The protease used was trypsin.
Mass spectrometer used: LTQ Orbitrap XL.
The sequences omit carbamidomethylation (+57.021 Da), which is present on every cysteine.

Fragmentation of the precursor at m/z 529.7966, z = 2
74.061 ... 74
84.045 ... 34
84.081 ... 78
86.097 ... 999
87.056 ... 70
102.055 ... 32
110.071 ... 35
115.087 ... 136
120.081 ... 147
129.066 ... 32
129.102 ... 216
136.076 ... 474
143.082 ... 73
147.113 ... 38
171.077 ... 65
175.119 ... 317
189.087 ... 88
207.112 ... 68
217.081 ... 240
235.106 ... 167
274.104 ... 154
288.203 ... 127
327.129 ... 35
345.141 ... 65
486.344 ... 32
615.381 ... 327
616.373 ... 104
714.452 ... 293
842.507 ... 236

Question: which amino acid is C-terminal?
Arginine, i.e. R.

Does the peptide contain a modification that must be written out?
No.

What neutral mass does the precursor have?
That works out to 1057.579 Da: (m/z − 1.00728) × 2.

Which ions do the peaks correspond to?
175.119 is y1, 288.203 is y2, 486.344 is y4, 615.381 is y5, 714.452 is y6, 842.507 is y8, 217.081 is b2, 274.104 is b3, 345.141 is b4, 327.129 is b4-18, 74.061 is a1, 189.087 is a2, 129.066 is internal-GA, 84.045 is imm(E-18), 86.097 is imm(L/I), 102.055 is imm(E)

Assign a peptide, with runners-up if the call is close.
1. TDGAVEVVIR	99%

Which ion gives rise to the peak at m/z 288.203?
m/z 288.203: y2, the last 2 residues (IR), charge 1+.

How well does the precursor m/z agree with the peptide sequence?
Computed m/z 529.7957, giving +1.8 ppm error.

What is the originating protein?
Lipoprotein (PP_0139, Q88RJ0), residues 134 to 143.

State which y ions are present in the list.
y1, y2, y4, y5, y6 and y8.